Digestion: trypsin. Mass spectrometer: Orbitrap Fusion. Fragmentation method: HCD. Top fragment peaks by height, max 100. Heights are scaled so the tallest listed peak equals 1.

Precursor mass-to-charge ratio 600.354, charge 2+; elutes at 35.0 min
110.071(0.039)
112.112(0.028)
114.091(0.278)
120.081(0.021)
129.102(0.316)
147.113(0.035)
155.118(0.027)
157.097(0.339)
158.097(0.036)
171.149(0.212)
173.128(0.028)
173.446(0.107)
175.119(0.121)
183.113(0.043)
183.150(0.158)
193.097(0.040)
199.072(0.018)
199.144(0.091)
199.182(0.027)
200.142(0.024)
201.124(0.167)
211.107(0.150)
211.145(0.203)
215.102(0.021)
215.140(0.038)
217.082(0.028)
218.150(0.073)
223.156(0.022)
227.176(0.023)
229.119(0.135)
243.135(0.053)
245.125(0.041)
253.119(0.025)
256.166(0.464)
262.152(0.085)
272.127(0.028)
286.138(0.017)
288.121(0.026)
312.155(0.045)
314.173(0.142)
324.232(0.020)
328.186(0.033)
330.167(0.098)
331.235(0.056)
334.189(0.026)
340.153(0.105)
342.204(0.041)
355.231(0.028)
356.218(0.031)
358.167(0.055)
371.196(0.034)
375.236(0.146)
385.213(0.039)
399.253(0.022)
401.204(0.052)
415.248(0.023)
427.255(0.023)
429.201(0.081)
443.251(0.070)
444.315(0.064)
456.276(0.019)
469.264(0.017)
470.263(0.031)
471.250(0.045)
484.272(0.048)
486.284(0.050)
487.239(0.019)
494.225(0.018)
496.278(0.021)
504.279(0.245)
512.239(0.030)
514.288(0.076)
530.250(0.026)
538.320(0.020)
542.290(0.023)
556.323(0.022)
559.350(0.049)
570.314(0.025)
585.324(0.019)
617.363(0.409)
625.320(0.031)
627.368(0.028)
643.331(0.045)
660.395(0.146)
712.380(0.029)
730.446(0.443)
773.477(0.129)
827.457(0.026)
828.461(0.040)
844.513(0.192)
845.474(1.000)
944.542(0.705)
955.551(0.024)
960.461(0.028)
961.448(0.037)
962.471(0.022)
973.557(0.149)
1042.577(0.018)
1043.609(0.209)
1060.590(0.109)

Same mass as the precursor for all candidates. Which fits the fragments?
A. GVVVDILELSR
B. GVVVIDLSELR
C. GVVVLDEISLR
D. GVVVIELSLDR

Candidate A. Matched b and y ions per candidate: 13 for A, 9 for B, 10 for C and 7 for D.

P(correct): 99%
Peak labels: 845.474 y7; 944.542 y8; 256.166 b3; 730.446 y6; 617.363 y5; 157.097 b2; 129.102 a2; 504.279 y4; 171.149 int VV-CO; 1043.609 y9; 201.124 int LS; 375.236 y3; 314.173 int VVD; 229.119 int DI; 175.119 y1; 330.167 int ELS; 199.144 int VV; 262.152 y2; 443.251 int LELS; 243.135 int LE; 312.155 int ELS-H2O; 183.113 int LS-H2O; 245.125 y2-NH3; 342.204 int DIL; 215.140 int LE-CO; 328.186 int VDI; 356.218 int ILE; 470.263 b5; 173.128 int LS-CO; 355.231 b4; 199.182 int IL-CO; 827.457 y7-H2O; 227.176 int IL; 427.255 int VVDI; 215.102 int VD